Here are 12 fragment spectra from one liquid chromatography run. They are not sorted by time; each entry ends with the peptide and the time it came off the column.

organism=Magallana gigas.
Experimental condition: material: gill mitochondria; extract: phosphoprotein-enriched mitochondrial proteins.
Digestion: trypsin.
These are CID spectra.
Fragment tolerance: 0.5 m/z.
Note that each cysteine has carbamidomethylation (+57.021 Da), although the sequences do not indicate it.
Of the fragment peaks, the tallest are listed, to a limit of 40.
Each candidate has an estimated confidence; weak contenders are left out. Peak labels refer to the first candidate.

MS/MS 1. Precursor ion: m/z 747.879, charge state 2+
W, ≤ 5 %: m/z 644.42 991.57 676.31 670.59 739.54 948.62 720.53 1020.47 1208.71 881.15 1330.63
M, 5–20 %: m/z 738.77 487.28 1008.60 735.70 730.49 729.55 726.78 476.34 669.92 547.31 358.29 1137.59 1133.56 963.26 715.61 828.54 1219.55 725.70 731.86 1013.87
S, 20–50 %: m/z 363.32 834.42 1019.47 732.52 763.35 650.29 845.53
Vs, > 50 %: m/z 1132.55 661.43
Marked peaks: [(363.32, "y(3)+ +SEK"), (476.34, "y(4)+ +L"), (547.31, "y(5)+ +A"), (661.43, "y(6)+ +N"), (732.52, "y(7)+ +A"), (845.53, "y(8)+ +I"), (1008.60, "y(9)+ +Y"), (1137.59, "y(10)+ +E"), (1208.71, "y(11)+ +A"), (358.29, "b(3)+ +[Acetyl]-MLA"), (487.28, "b(4)+ +E"), (650.29, "b(5)+ +Y"), (763.35, "b(6)+ +I"), (834.42, "b(7)+ +A"), (948.62, "b(8)+ +N"), (1019.47, "b(9)+ +A"), (1132.55, "b(10)+ +L"), (1219.55, "b(11)+ +S"), (644.42, "y(6)-NH3+"), (828.54, "y(8)-NH3+"), (1330.63, "b(12)-H2O+"), (738.77, "precursor-H2O++"), (1020.47, "b(9)+ 13C"), (1133.56, "b(10)+ 13C")]
Possible identities: {"[Acetyl]-MLAEYIANALSEK": "99%"}
Eluted at 159.6 min

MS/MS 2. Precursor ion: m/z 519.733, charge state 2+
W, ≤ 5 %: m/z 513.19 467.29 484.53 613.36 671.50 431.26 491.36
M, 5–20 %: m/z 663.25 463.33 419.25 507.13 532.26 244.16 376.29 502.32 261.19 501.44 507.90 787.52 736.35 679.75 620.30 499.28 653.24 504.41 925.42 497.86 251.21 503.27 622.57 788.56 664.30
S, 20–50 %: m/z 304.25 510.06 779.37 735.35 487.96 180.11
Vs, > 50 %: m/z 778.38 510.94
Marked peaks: [(304.25, "y(2)+ +ER"), (419.25, "y(3)+ +D"), (532.26, "y(4)+ +L"), (663.25, "y(5)+ +M"), (778.38, "y(6)+ +D"), (925.42, "y(7)+ +M[Oxidation]"), (463.33, "y(7)++"), (261.19, "b(2)+ +LM[Oxidation]"), (376.29, "b(3)+ +D"), (507.13, "b(4)+ +M"), (620.30, "b(5)+ +L"), (735.35, "b(6)+ +D"), (244.16, "b(2)-NH3+"), (510.94, "precursor-H2O++"), (664.30, "y(5)+ 13C"), (736.35, "b(6)+ 13C"), (779.37, "y(6)+ 13C")]
Possible identities: {"LM[Oxidation]DMLDER": "99%"}
Eluted at 60.2 min

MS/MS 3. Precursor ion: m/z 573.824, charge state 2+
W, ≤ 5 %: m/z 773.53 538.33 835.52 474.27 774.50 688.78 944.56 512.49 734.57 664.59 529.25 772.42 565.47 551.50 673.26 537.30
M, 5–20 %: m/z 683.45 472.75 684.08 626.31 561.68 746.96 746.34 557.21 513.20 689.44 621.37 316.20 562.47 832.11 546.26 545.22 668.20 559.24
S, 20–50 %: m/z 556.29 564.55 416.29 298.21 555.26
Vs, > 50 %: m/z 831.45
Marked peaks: [(474.27, "y(4)+"), (621.37, "y(5)+ +F"), (734.57, "y(6)+ +L"), (831.45, "y(7)+ +P"), (416.29, "y(7)++"), (944.56, "y(8)+ +L"), (472.75, "y(8)++"), (316.20, "b(3)+ +DSL"), (673.26, "b(6)+ +PLF"), (772.42, "b(7)+ +V"), (298.21, "b(3)-H2O+")]
Possible identities: {"DSLPLFVDLK": "99%"}
Eluted at 130.9 min

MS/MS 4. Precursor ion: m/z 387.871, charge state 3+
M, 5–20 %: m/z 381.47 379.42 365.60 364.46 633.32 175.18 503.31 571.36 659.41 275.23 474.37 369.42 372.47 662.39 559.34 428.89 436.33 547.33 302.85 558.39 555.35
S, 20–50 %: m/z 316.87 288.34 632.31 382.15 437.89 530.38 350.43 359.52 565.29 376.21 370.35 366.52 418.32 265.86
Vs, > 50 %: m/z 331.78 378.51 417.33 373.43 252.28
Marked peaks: [(175.18, "y(1)+ +R"), (288.34, "y(2)+ +L"), (417.33, "y(3)+ +E"), (530.38, "y(4)+ +L"), (265.86, "y(4)++"), (659.41, "y(5)+ +E"), (275.23, "b(2)+ +HH"), (503.31, "b(4)+ +LD"), (252.28, "b(4)++"), (632.31, "b(5)+ +E"), (316.87, "b(5)++"), (373.43, "b(6)++ +L"), (437.89, "b(7)++ +E"), (364.46, "b(6)-H2O++"), (428.89, "b(7)-H2O++"), (382.15, "precursor-H2O+++"), (418.32, "y(3)+ 13C"), (633.32, "b(5)+ 13C")]
Possible identities: {"HHLDELELR": "99%"}
Eluted at 47.5 min

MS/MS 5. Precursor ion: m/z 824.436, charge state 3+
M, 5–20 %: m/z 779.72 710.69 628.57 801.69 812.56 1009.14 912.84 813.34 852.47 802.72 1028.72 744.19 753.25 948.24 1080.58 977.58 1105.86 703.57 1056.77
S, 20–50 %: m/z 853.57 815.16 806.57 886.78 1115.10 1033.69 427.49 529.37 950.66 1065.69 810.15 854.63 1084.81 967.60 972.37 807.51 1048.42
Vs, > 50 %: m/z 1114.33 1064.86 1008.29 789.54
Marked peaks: [(529.37, "y(4)+"), (628.57, "y(5)+ +V"), (853.57, "y(7)+ +PQ"), (427.49, "y(7)++"), (967.60, "y(8)+ +N"), (886.78, "y(15)++"), (950.66, "y(16)++ +Q"), (1008.29, "y(17)++ +D"), (1064.86, "y(18)++ +L"), (1114.33, "y(19)++ +V"), (753.25, "b(13)++"), (810.15, "b(14)++ +N"), (1028.72, "b(18)++"), (744.19, "y(12)++ or b(13)-H2O++"), (854.63, "y(7)+ 13C")]
Possible identities: {"IMVLDQGEVKEFDNPQVLLQR": "99%"}
Eluted at 123.7 min

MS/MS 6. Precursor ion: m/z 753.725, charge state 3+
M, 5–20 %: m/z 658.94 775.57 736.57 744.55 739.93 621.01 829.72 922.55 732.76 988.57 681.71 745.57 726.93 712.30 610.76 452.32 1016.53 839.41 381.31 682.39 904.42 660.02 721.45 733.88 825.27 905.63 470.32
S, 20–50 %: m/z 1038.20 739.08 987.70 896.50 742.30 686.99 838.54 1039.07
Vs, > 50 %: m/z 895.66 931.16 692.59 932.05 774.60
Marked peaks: [(681.71, "y(11)++"), (739.08, "y(12)++ +N"), (774.60, "y(13)++ +A"), (838.54, "y(14)++ +Q"), (895.66, "y(15)++ +N"), (931.16, "y(16)++ +A"), (621.01, "y(16)+++"), (987.70, "y(17)++ +I"), (658.94, "y(17)+++"), (1038.20, "y(18)++ +T"), (692.59, "y(18)+++"), (470.32, "b(5)+"), (712.30, "b(7)+ +NQ"), (452.32, "b(5)-H2O+")]
Possible identities: {"AITIANQANCPLYIVHVM[Oxidation]SK": "98%"}
Eluted at 89.2 min

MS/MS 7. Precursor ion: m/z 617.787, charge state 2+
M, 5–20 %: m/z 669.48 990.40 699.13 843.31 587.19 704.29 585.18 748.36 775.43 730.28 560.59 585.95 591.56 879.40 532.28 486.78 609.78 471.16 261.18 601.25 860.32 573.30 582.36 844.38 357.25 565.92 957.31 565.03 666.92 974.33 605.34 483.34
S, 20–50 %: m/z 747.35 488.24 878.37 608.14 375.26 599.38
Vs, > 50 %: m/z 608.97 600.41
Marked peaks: [(261.18, "y(2)+ +NK"), (375.26, "y(3)+ +N"), (587.19, "y(5)+ +VL"), (747.35, "y(6)+ +C"), (878.37, "y(7)+ +M"), (532.28, "y(9)++ +GQ"), (860.32, "b(8)+"), (974.33, "b(9)+ +N"), (843.31, "b(8)-NH3+"), (957.31, "b(9)-NH3+"), (471.16, "b(5)-NH3+ or y(4)-NH3+"), (488.24, "y(4)+ or b(5)+"), (730.28, "b(7)-NH3+ or y(6)-NH3+"), (608.97, "precursor-H2O++"), (748.36, "y(6)+ 13C"), (844.38, "b(8)-NH3+ 13C"), (879.40, "y(7)+ 13C")]
Possible identities: {"NGGQMCVLNNK": "99%"}
Eluted at 35.3 min

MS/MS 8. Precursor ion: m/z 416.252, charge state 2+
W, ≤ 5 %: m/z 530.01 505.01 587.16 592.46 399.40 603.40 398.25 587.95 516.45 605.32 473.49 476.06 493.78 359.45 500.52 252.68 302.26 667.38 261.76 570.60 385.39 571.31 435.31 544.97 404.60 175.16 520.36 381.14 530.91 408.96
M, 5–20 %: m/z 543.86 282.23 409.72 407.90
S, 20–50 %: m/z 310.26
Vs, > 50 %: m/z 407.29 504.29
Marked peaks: [(504.29, "y(4)+"), (252.68, "y(4)++"), (603.40, "y(5)+ +V"), (302.26, "y(5)++"), (310.26, "b(3)-H2O+")]
Possible identities: {"EVVPLFK": "85%"}
Eluted at 77.6 min

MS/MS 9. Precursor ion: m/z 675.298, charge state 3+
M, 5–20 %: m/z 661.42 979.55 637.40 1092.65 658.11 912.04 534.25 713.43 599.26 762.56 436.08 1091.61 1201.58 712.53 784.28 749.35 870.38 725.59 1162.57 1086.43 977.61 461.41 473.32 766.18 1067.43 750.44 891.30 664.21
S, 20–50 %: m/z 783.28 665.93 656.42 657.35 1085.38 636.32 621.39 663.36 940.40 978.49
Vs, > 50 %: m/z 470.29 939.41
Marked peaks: [(436.08, "y(3)+ +FNR"), (599.26, "y(4)+ +Y"), (656.42, "y(5)+ +G"), (939.41, "y(7)+ +PW"), (1067.43, "y(8)+ +Q"), (621.39, "y(10)++ +SS"), (891.30, "y(14)++"), (636.32, "b(5)+"), (783.28, "b(6)+ +F"), (870.38, "b(7)+ +S"), (1085.38, "b(9)+ +SQ"), (713.43, "b(12)++ +PWG"), (766.18, "b(6)-NH3+"), (470.29, "b(8)-H2O++ or y(7)++"), (534.25, "y(8)++ or b(9)-H2O++"), (637.40, "b(5)+ 13C"), (784.28, "b(6)+ 13C"), (940.40, "y(7)+ 13C"), (1086.43, "b(9)+ 13C")]
Possible identities: {"NQFDMFSSQPWGYFNR": "99%"}
Eluted at 146.0 min

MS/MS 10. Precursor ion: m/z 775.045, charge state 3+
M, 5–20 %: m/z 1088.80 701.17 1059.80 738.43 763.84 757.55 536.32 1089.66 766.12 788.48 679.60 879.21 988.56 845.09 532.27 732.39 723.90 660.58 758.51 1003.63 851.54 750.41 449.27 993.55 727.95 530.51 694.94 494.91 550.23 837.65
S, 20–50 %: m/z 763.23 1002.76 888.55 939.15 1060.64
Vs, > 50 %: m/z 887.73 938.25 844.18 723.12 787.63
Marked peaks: [(536.32, "y(4)+"), (738.43, "y(6)+ +SD"), (851.54, "y(7)+ +L"), (988.56, "y(8)+ +H"), (494.91, "y(8)++"), (530.51, "y(9)++ +A"), (679.60, "y(12)++ +NAL"), (723.12, "y(13)++ +S"), (787.63, "y(14)++ +E"), (844.18, "y(15)++ +L"), (887.73, "y(16)++ +S"), (938.25, "y(17)++ +T"), (1002.76, "y(18)++ +E"), (1088.80, "y(20)++ +GD"), (449.27, "b(4)+"), (550.23, "b(5)+ +T"), (750.41, "b(7)+ +SL"), (993.55, "y(18)-H2O++"), (732.39, "b(7)-H2O+"), (727.95, "b(14)-H2O++")]
Possible identities: {"FGDETSLESNALAHLSDVYVR": "99%"}
Eluted at 130.6 min

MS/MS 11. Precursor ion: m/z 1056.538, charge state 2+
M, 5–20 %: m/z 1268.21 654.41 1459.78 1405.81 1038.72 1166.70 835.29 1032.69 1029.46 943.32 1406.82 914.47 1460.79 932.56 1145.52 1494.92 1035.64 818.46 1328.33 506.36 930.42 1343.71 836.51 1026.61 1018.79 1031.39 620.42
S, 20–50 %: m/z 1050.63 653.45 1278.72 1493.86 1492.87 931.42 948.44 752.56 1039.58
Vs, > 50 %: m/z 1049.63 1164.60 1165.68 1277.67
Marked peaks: [(506.36, "y(4)+"), (653.45, "y(5)+ +F"), (752.56, "y(6)+ +V"), (1049.63, "y(9)+ +PSL"), (1164.60, "y(10)+ +D"), (1277.67, "y(11)+ +L"), (1405.81, "y(12)+ +Q"), (1492.87, "y(13)+ +S"), (943.32, "y(16)++ +NDY"), (620.42, "b(5)+"), (835.29, "b(7)+ +SQ"), (948.44, "b(8)+ +L"), (1459.78, "b(13)+"), (1032.69, "y(9)-NH3+"), (818.46, "b(7)-NH3+"), (930.42, "b(8)-H2O+"), (931.42, "b(8)-NH3+"), (1343.71, "b(12)-NH3+"), (654.41, "y(5)+ 13C"), (932.56, "b(8)-NH3+ 13C"), (1050.63, "y(9)+ 13C"), (1165.68, "y(10)+ 13C"), (1278.72, "y(11)+ 13C"), (1406.82, "y(12)+ 13C"), (1460.79, "b(13)+ 13C"), (1493.86, "y(13)+ 13C")]
Possible identities: {"NLNDYSQLDPSLVFAFLR": "99%"}
Eluted at 157.0 min

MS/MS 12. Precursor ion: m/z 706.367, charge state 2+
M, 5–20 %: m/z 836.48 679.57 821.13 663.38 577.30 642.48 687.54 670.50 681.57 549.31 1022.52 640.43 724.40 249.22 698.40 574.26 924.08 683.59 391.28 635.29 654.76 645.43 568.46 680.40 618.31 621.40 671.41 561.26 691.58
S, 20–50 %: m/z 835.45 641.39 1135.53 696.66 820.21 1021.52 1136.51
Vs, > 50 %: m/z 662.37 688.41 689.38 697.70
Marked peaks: [(688.41, "y(6)+"), (835.45, "y(7)+ +F"), (1021.52, "y(8)+ +W"), (1135.53, "y(9)+ +N"), (568.46, "y(9)++"), (391.28, "b(3)+ +LYN"), (577.30, "b(4)+ +W"), (724.40, "b(5)+ +F"), (249.22, "a(2)+"), (549.31, "a(4)+"), (697.70, "precursor-H2O++"), (836.48, "y(7)+ 13C"), (1022.52, "y(8)+ 13C")]
Possible identities: {"LYNWFGELLEK": "99%"}
Eluted at 146.6 min